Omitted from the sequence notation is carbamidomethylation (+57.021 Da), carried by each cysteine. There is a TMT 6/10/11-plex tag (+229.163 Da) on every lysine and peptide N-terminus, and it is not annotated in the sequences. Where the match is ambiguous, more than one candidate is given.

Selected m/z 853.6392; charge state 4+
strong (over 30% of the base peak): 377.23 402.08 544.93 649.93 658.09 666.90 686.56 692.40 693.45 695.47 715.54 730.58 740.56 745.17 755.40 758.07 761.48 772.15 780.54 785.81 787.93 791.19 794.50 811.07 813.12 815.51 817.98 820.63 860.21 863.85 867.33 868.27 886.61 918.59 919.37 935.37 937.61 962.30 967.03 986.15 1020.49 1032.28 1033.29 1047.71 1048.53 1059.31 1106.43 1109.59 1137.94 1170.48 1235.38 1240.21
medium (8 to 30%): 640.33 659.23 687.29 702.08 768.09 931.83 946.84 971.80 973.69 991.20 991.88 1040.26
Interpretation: FWEVISDEHGIDPT(+79.97)GSYHGDSDLQLER 55%; alternatively FWEVISDEHGIDPTGS(+79.97)YHGDSDLQLER 40%
Localization is not certain.
Annotation, taking the likeliest candidate:
ion	m/z
y4	544.93
y5-H2O	640.33
y5	658.09
y5 M+1	659.23
b9++	687.29
b4	791.19
y7	860.21
b14-H3PO4++	919.37
y16++	935.37
y18-H3PO4++	971.80
b6 or b16-H3PO4++	991.20
y17++	991.88
y18++	1020.49
y9	1032.28
y9 M+1	1033.29
b16++	1040.26
b7	1106.43
b8	1235.38

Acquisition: Organism: Homo sapiens. Experimental condition: material: liver biopsy; clinical group: chronic hepatitis C virus infection; treatment: before and after direct-acting antiviral therapy mixed in TMT plex. The measurements were made on Orbitrap Fusion. Fragments were measured at unit resolution, so match them within 0.5 m/z.